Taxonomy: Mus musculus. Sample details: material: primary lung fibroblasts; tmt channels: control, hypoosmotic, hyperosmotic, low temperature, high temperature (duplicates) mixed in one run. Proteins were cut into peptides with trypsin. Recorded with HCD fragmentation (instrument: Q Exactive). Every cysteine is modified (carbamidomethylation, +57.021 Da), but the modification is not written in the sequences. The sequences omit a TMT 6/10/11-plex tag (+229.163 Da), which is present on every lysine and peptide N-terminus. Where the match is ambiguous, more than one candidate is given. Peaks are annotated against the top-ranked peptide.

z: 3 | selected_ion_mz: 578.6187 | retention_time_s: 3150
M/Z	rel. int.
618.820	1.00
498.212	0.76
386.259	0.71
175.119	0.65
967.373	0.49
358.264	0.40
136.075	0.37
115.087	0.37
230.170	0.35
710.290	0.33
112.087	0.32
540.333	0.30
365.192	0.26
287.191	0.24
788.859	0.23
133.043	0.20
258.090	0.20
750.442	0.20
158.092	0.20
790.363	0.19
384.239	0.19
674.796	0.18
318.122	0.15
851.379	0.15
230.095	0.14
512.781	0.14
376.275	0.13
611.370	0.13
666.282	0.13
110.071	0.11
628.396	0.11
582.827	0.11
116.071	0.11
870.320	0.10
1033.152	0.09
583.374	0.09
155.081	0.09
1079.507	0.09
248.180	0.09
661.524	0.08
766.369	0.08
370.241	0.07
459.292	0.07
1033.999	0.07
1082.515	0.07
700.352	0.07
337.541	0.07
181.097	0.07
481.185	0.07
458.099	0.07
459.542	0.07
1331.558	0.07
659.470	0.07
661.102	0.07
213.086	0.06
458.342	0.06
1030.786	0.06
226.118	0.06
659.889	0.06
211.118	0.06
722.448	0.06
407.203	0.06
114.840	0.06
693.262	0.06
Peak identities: 175.119 [y1 +R]; 498.212 [y3 +YC]; 710.290 [y5 +PD]; 870.320 [y6 +C]; 967.373 [y7 +P]; 674.796 [y11²⁺]; 287.191 [b1 +G]; 386.259 [b2 +V]; 540.333 [b4 +PG]; 611.370 [b5 +A]; 384.239 [b6²⁺ +R]; 512.781 [b8²⁺ +PC]; 618.820 [b10²⁺ +PD]; 700.352 [b11²⁺ +Y]; 158.092 [y1-NH3]; 318.122 [y2-NH3]; 481.185 [y3-NH3]; 693.262 [y5-NH3]; 1331.558 [y11-NH3]; 666.282 [y11-NH3²⁺]; 750.442 [b6-NH3]; 358.264 [a2]; 583.374 [a5]; 155.081 [int PG]; 213.086 [int PD]; 226.118 [int PGA]; 230.095 [int PC-CO]; 258.090 [int PC]; 112.087 [Imm-R-NH3]; 133.043 [Imm-C(cam)]; 136.075 [Imm-Y]; 230.170 [tag ion]
Candidate sequences:
- GVPGARPCPDYCR, 0.99
Molecular formula: C70[13C]4H117N22[15N]O21S2; Theoretical neutral mass: 1732.8340 Da; Explained intensity: 72%; Bonds covered: 10 of 12; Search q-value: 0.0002; Species: Mus musculus; Precursor neutral mass: 1732.834 Da; Order not fixed by the main ion series: P3-G4, P9-D10